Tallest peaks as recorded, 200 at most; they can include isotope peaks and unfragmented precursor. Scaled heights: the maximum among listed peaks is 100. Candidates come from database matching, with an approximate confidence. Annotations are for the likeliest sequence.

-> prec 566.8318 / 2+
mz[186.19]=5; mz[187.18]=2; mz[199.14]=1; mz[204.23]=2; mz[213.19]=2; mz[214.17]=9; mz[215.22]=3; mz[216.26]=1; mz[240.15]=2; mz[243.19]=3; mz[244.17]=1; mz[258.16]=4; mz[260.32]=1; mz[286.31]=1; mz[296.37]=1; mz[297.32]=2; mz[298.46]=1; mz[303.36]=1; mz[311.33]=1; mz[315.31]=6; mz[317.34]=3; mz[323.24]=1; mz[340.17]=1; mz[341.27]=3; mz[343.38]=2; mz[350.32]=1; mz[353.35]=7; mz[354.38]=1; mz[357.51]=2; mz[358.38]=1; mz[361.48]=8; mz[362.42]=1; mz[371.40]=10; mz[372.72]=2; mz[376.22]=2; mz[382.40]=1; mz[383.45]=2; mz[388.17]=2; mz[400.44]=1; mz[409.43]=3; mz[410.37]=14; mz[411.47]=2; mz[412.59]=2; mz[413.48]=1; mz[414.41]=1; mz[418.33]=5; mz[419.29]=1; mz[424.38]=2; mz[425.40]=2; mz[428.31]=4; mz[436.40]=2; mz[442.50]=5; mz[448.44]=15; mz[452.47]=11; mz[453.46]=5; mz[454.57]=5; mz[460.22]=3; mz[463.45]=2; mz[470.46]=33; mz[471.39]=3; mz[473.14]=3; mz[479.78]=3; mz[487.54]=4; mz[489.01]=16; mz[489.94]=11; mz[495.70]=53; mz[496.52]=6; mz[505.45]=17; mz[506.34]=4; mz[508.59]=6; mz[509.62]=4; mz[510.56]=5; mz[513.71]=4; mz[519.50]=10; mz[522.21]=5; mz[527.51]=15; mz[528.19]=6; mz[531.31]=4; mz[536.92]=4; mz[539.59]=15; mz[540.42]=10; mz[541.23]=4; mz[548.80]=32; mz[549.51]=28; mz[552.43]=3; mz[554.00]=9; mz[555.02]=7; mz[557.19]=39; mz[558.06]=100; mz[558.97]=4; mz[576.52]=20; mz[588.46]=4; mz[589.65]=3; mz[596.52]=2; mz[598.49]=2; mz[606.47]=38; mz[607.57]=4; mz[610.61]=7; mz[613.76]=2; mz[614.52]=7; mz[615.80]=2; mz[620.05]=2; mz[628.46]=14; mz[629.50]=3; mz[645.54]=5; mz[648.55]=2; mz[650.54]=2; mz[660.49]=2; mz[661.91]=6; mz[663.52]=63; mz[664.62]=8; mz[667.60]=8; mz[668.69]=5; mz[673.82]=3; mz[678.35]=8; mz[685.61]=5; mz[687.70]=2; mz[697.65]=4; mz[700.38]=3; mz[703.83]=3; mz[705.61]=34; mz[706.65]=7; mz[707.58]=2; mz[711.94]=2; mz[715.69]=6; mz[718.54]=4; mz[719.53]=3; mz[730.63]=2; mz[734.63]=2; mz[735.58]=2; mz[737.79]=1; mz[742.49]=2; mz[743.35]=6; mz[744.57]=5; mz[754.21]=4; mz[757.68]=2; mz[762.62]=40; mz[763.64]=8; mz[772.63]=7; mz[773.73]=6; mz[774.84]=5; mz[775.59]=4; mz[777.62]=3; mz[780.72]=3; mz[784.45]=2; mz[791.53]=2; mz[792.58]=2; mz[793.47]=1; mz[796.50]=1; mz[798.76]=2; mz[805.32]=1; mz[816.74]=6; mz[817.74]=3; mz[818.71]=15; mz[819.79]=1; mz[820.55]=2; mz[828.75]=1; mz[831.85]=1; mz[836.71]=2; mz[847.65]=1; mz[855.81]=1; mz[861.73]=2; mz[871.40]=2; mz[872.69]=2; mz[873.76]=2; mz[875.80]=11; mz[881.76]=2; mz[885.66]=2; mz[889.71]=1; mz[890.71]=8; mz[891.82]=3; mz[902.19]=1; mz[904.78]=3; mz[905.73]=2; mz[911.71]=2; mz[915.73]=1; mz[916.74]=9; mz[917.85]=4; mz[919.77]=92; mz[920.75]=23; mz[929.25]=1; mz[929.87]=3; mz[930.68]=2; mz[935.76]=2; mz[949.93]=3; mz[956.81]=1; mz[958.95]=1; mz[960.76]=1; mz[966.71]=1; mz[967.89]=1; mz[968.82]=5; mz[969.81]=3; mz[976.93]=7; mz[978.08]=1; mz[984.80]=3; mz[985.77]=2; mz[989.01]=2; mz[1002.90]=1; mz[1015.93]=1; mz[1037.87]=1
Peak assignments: none
Possible identities: no peptide assigned

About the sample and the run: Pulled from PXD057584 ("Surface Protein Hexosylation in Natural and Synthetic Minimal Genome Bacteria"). Organisms in this study: Mycoplasmoides genitalium G37 and Mycoplasma mycoides subsp. capri str. GM12. Conditions of this sample: strain: JCVI-Syn3A; material: membrane-enriched cell fraction; genotype: synthetic minimal genome; medium: SP4 medium with 3 mg/mL maltose; time: stationary phase; extract: trypsin/Lys-C digest, C18 cleanup. The digestion used trypsin. Source instrument: LTQ Orbitrap Velos Pro. Fragment masses are of low resolution, good to about 0.5 m/z.